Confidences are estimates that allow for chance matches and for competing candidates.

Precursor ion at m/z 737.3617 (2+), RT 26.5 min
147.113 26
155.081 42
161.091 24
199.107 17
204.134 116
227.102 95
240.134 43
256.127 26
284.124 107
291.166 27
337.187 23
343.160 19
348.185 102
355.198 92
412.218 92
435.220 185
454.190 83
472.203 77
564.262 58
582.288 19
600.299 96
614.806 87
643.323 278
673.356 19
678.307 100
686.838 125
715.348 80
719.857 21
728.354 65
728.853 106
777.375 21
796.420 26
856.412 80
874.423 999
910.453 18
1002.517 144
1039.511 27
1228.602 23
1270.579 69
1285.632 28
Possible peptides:
1. TSGPEKPVNESGSGK 99%
Error: -1.3 ppm | Explained intensity: 95% | Neutral mass: 1472.709 Da | Order not shown by the fragments: none
Annotation: 147.113 y1 | 155.081 int GP | 161.091 a2 | 199.107 int PE-CO | 204.134 y2 | 227.102 int PE | 284.124 int GPE | 291.166 y3 | 337.187 int PEK-H2O | 343.160 b4 | 348.185 y4 | 355.198 int PEK | 412.218 int GPEK | 435.220 y5 | 454.190 b5-H2O | 472.203 b5 | 564.262 y6 | 582.288 b6-H2O | 600.299 b6 | 614.806 y12++ | 643.323 y13++ | 678.307 y7 | 686.838 y14++ | 728.354 precursor-H2O++ | 728.853 precursor-NH3++ | 777.375 y8 | 796.420 b8 | 856.412 y9-H2O | 874.423 y9 | 910.453 b9 | 1002.517 y10 | 1039.511 b10 | 1228.602 y12 | 1270.579 b13 | 1285.632 y13

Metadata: Sample: Arabidopsis thaliana. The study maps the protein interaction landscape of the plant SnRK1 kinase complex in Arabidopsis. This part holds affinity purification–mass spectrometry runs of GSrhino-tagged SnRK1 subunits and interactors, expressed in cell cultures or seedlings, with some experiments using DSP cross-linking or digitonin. Peptides were generated by digestion with trypsin.